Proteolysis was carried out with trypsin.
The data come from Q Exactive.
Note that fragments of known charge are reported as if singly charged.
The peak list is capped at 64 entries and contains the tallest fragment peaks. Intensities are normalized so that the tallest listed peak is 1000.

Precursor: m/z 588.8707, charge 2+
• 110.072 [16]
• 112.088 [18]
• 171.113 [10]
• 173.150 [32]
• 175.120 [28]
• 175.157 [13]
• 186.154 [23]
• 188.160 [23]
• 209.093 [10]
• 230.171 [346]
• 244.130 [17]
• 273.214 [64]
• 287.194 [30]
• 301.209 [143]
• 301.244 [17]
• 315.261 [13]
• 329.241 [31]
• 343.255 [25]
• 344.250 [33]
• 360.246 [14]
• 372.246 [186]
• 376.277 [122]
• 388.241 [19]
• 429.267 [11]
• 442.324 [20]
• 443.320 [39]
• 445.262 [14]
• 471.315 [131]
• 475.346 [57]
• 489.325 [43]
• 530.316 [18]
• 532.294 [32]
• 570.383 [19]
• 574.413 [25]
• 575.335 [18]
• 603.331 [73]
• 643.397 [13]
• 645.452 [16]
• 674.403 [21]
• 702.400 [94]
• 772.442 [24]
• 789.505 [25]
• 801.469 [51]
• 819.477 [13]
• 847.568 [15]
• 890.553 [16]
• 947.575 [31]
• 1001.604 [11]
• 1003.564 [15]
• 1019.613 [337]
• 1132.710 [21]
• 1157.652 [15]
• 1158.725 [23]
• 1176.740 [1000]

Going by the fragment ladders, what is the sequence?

Neutral mass 1175.727 Da (precursor m/z 588.8707, 2+).

Start at 19.018 (water plus a proton) and follow the y series from the C-terminus:
y1 376.277: +357.259 = K(+229.16)
y2 475.346: +99.069 = V
y3 574.413: +99.067 = V
y4 645.452: +71.039 = A
y6 789.505: +144.053 = perhaps G + S (order unknown)
y7 890.553: +101.048 = T
What remains between the final y ion and the whole peptide (MH+)? 286.18 = G with the terminal +229.16

b series, N-terminal residue first, counted from a proton (1.007):
b1 287.194: +286.187 = G with the terminal +229.16
b2 388.241: +101.047 = T
b3 445.262: +57.021 = G
b4 532.294: +87.032 = S
b5 603.331: +71.037 = A
b6 702.400: +99.069 = V
b7 801.469: +99.069 = V
Difference between MH+ less water and the last b ion: 357.25 = K(+229.16)

The spectrum matches (tmt)-GTGSAVVK(tmt), whose calculated mass is 1175.728 Da.

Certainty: 99%
Peak annotations:
376.277,y1
475.346,y2
574.413,y3
645.452,y4
789.505,y6
890.553,y7
287.194,b1
388.241,b2
445.262,b3
532.294,b4
603.331,b5
702.400,b6
801.469,b7
360.246,a2
575.335,a5
674.403,a6
1176.740,prec
230.171,cleaved tag